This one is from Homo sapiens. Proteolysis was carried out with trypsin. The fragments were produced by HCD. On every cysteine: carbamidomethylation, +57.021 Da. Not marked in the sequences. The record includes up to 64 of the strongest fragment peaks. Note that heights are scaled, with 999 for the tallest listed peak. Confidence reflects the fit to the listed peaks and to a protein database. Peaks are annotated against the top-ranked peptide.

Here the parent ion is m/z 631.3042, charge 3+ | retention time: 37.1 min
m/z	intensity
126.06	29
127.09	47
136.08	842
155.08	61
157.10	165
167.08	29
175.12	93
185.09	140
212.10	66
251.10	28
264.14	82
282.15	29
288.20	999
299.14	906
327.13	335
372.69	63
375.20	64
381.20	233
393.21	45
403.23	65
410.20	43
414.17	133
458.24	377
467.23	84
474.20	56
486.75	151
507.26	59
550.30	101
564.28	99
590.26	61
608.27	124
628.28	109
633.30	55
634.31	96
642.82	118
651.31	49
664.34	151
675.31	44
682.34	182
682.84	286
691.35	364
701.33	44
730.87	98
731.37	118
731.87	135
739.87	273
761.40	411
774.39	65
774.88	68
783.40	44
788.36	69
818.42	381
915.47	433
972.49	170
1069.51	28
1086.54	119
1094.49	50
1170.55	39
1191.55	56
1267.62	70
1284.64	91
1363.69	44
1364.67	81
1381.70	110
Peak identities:
175.12  y1 +R
288.20  y2 +L
403.23  y3 +D
550.30  y4 +F
664.34  y5 +N
761.40  y6 +P
381.20  y6++
818.42  y7 +G
915.47  y8 +P
458.24  y8++
972.49  y9 +G
486.75  y9++
1086.54  y10 +N
1284.64  y12 +PT
642.82  y12++
1381.70  y13 +P
691.35  y13++
739.87  y14++ +P
783.40  y15++ +S
327.13  b2 +YY
414.17  b3 +S
608.27  b5 +PP
372.69  y6-NH3++
1069.51  y10-NH3
1170.55  y11-NH3
1267.62  y12-NH3
634.31  y12-NH3++
1363.69  y13-H2O
1364.67  y13-NH3
682.34  y13-H2O++
682.84  y13-NH3++
730.87  y14-H2O++
774.39  y15-H2O++
774.88  y15-NH3++
590.26  b5-H2O
788.36  b7-H2O
299.14  a2
127.09  int(GP-CO)
155.08  int(GP)
157.10  int(SP-CO)
167.08  int(SP-H2O)
185.09  int(SP)
212.10  int(PN)
251.10  int(YS)
264.14  int(SPP-H2O)
282.15  int(SPP)
393.21  int(PPPT)
410.20  int(PPTN)
467.23  int(PPTNG)
474.20  int(PNFD)
507.26  int(PPPTN)
564.28  int(PPPTNG)
628.28  int(PGPNFD)
136.08  imm(Y)
731.37  y14-H2O++ isotope
731.87  y14-H2O++ 2nd isotope
Match: YYSPPPTNGPGPNFDLR
Confidence: very high
Mods: none | Monoisotopic mass: 1890.8901 Da | Explained intensity: 96% | Source protein: Decapping and exoribonuclease protein (DXO, O77932) | Residues: 69-85 | Observed mass: 1890.891 Da | Stretches of unproven order: P6-T7